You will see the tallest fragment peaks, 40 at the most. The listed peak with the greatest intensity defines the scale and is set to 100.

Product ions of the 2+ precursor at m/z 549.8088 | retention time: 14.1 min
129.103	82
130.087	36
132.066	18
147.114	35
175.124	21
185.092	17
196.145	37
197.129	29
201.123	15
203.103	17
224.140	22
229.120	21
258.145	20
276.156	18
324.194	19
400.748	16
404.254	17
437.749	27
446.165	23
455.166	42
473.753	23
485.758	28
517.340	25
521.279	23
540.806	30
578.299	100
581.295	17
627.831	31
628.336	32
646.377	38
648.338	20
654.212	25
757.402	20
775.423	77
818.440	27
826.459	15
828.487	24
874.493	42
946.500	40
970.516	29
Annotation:
y1-H2O	129.10
y1-NH3	130.09
y1	147.11
a2	197.13
y2-H2O	258.15
y2	276.16
b3	324.19
y3	404.25
y7²⁺	437.75
y4	517.34
parent-H2O²⁺	540.81
y5	646.38
y6	775.42
y7	874.49
Leading candidate: (pyro)-QIVEELKEK (very high, 99%)
Monoisotopic mass: 1097.5968 Da | Mass error: +5.6 ppm | Share of listed intensity explained: 41% | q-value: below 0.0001 | Protein: Protein translocase subunit SecA (secA, A0A1M6BYY3)

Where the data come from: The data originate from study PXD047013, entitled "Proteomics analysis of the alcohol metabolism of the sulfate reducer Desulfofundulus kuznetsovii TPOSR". Sample source (organism): Desulfofundulus sp. TPOSR. Experimental condition: strain: TPOSR (DSM 110707); genome: GCF_011393055.1; material: cells; treatment: lactate (20 mM) as electron donor; time: mid-exponential phase. The peptides result from digestion with trypsin. Instrument: Orbitrap Exploris 480, HCD.